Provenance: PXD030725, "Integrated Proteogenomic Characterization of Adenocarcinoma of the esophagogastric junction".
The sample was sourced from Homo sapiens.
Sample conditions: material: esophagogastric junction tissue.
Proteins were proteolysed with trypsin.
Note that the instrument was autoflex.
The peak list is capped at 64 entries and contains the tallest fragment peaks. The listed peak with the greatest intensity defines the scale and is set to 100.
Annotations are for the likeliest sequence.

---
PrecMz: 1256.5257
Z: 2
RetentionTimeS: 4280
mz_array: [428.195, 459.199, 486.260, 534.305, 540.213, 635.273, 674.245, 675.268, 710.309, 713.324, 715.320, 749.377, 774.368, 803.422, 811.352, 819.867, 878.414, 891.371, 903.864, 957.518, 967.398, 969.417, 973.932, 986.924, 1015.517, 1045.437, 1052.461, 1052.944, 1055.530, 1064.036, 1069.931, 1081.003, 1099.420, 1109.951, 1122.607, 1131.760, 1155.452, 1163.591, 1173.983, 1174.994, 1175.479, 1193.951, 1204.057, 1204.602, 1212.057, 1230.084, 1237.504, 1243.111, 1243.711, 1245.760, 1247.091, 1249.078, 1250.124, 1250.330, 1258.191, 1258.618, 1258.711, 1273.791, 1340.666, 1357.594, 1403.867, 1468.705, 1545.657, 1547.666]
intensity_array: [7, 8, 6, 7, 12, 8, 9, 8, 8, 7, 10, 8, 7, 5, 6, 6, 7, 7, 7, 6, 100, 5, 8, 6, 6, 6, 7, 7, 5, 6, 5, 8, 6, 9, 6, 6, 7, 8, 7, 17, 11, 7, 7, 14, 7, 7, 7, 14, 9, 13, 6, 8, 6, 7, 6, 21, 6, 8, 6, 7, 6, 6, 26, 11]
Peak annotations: 540.213 = y4, 710.309 = y6 +GI, 967.398 = y8 +PC[+57.0215], 1155.452 = y10 +GM, 459.199 = b4, 715.320 = b6 +QQ, 1052.461 = b9 +AEH, 1357.594 = b12 +SFA, 1545.657 = b14 +GM, 986.924 = b18 2+, 1109.951 = b20 2+ +MD, 1173.983 = b21 2+ +Q, 635.273 = y5-H2O, 428.195 = int(PC[+57.0215]GI)
Shortlist:
#1 AQVC[+57.0215]QQAEHSFAGMPC[+57.0215]GIMDQF	0.90
Mods: carbamidomethylation on C4 and carbamidomethylation on C16 | Chemical formula: C105H158N30O34S4 | Share of listed intensity explained: 37% | Bond coverage: 9 of 21 | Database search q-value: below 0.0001 | Source protein: Galactokinase (GALK1, P51570) | Residues: 167-188 | Neutral mass: 2511.037 Da | Peptide ends: one end was not made by the enzyme | Residues whose order the peaks leave open: A1-C4, A7-H9, S10-A12, G13-M14, P15-C16, G17-I18, M19-D20